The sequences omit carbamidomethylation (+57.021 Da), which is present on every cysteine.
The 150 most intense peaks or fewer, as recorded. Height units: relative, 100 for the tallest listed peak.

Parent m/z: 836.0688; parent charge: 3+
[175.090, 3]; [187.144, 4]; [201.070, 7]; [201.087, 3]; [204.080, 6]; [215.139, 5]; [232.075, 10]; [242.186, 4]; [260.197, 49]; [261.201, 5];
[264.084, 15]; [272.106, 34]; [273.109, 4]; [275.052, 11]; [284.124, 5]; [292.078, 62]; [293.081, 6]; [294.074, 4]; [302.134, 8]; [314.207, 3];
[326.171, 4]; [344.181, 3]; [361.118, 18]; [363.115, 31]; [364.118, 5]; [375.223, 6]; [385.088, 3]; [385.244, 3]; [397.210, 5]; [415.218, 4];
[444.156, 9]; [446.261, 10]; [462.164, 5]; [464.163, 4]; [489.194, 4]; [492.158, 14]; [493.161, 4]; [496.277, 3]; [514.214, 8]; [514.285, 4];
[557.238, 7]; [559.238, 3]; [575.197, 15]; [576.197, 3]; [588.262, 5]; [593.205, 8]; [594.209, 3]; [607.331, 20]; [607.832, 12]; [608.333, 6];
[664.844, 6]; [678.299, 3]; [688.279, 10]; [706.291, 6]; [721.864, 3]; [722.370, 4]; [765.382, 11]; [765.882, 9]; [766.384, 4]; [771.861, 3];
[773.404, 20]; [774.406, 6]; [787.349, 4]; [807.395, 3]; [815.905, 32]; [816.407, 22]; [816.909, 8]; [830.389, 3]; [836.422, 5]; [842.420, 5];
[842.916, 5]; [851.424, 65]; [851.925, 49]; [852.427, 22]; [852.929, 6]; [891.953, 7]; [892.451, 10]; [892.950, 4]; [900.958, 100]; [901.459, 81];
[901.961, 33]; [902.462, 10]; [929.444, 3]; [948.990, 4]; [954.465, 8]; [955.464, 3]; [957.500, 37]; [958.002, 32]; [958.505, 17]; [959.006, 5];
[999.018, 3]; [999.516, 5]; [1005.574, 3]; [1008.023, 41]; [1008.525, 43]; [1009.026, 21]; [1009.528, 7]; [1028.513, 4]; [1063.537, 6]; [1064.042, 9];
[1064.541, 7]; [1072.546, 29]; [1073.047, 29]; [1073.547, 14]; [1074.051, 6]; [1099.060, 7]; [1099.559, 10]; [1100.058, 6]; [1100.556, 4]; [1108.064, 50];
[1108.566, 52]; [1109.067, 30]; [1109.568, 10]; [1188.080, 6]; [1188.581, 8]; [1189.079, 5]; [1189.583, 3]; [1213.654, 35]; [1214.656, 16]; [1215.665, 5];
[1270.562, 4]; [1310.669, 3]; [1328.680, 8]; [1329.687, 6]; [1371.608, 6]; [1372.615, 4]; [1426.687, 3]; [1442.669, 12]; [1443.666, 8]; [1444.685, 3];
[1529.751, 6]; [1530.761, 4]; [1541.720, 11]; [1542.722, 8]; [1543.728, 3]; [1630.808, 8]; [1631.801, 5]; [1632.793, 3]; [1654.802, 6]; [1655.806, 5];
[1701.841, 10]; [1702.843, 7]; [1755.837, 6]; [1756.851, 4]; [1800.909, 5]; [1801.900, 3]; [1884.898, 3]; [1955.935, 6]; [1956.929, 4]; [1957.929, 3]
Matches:
* MCAETIVATSNN[Deamidated]GQRVPTEADLK | 99%
Precursor mass error: +0.3 ppm; Matched intensity: 87%; Bonds covered: 16 of 22; Protein: Geranylgeranyl diphosphate reductase (chlP, Q55087); Protein's organism: Synechocystis sp.; Order not fixed by the main ion series: G13-V16, P17-E19, L22-K23
Ions assigned: 900.958: y17 2+; 901.459: y17 2+ isotope; 851.424: y16 2+; 292.078: b2; 1108.566: y21 2+ isotope; 1108.064: y21 2+; 851.925: y16 2+ isotope; 260.197: y2; 1008.525: y19 2+ isotope; 1008.023: y19 2+; 957.500: y18 2+; 1213.654: y11; 901.961: y17 2+ 2nd isotope; 815.905: y15 2+; 958.002: y18 2+ isotope; 363.115: b3; 1109.067: y21 2+ 2nd isotope; 1072.546: y20 2+; 1073.047: y20 2+ isotope; 816.407: y15 2+ isotope; 852.427: y16 2+ 2nd isotope; 1009.026: y19 2+ 2nd isotope; 607.331: y11 2+; 773.404: y7; 361.118: int(CAE); 958.505: y18 2+ 2nd isotope; 1214.656: y11 isotope; 264.084: a2; 575.197: b5-H2O; 492.158: b4; 1073.547: y20 2+ 2nd isotope; 607.832: y11 2+ isotope; 765.382: y14 2+; 1109.568: y21 2+ 3rd isotope; 1099.559: y21-NH3 2+; 446.261: y4; 892.451: y17-NH3 2+; 1701.841: y16; 902.462: y17 2+ 3rd isotope; 688.279: b6-H2O; 232.075: int(CA); 765.882: y14 2+ isotope; 1064.042: y20-NH3 2+; 514.214: int(PTEAD); 302.134: int(AET); 1630.808: y15; 593.205: b5; 816.909: y15 2+ 2nd isotope; 1188.581: y22 2+ isotope; 1328.680: y12; 1064.541: y20-NH3 2+ isotope; 1702.843: y16 isotope; 1009.528: y19 2+ 3rd isotope; 891.953: y17-H2O 2+; 1099.060: y21-H2O 2+; 1100.058: y21-NH3 2+ isotope; 204.080: int(CA-CO); 774.406: y7 isotope; 608.333: y11 2+ 2nd isotope; 1188.080: y22 2+; 664.844: y12 2+; 293.081: b2 isotope; 375.223: y3; 1063.537: y20-H2O 2+; 852.929: y16 2+ 3rd isotope; 1074.051: y20 2+ 3rd isotope; 1529.751: y14; 706.291: b6; 1329.687: y12 isotope; 1189.079: y22 2+ 2nd isotope; 462.164: int(CAET); 959.006: y18 2+ 3rd isotope; 842.916: y16-H2O 2+ isotope; 999.516: y19-NH3 2+; 215.139: int(TI); 842.420: y16-H2O 2+; 1800.909: y17; 284.124: int(AET-H2O); 1215.665: y11 2nd isotope; 364.118: b3 isotope; 261.201: y2 isotope; 1631.801: y15 isotope; 766.384: y14 2+ 2nd isotope; 326.171: int(ETI-H2O); 464.163: a4; 187.144: int(TI-CO); 1530.761: y14 isotope; 722.370: y13 2+ isotope; 787.349: b7-H2O; 1100.556: y21-NH3 2+ 2nd isotope; 242.186: y2-H2O; 415.218: int(AETI); 892.950: y17-NH3 2+ isotope; 493.161: b4 isotope; 948.990: y18-NH3 2+; 314.207: int(TIV); 721.864: y13 2+; 807.395: y15-NH3 2+; 1801.900: y17 isotope; 201.087: int(AE); 830.389: p-NH3 3+; 678.299: a6; 999.018: y19-H2O 2+; 576.197: b5-H2O isotope; 594.209: b5 isotope; 385.244: int(TIVA); 1189.583: y22 2+ 3rd isotope; 1310.669: y12-H2O; 1632.793: y15 2nd isotope; 344.181: int(ETI)

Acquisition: The sample was prepared from Synechocystis sp. PCC 6803 substr. GT-I. The sample: strain: PCC 6803 substrain GT-I; material: cells; medium: BG-11; setting: turbidostat photobioreactor, artificial day-night light regime, 7% CO2. Digestion was done with trypsin. The spectra come from Q Exactive HF, and fragmentation was by HCD.